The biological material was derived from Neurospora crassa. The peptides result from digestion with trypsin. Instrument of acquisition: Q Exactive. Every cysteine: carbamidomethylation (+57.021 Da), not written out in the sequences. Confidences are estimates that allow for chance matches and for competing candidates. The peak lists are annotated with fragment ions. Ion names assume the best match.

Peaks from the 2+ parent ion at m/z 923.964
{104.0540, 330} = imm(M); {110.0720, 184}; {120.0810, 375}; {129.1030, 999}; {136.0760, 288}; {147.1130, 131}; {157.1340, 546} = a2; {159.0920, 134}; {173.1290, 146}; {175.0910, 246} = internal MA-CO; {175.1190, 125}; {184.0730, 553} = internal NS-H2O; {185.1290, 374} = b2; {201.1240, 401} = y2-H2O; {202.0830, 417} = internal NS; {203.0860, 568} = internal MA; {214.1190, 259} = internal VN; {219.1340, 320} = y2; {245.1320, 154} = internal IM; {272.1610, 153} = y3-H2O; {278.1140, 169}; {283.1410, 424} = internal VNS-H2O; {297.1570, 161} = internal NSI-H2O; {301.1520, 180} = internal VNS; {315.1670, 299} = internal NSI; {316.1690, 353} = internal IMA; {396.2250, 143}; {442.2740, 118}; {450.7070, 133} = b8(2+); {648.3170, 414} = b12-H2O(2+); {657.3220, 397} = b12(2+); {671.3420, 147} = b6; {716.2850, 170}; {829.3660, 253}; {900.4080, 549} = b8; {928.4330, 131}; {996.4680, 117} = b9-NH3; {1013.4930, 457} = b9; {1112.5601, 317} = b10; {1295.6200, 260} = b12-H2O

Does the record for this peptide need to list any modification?
No modifications to list.

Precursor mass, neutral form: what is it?
M = (m/z − 1.00728) × 2 = 1845.913 Da.

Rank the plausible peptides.
ALKENDNDIVNSIMALS
Match confidence: 0.99
Other possibilities: -

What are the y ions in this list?
y2.

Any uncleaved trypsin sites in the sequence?
Total missed: 1 (after K3).

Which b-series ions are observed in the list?
b2, b6, b8, b9, b10 and b12.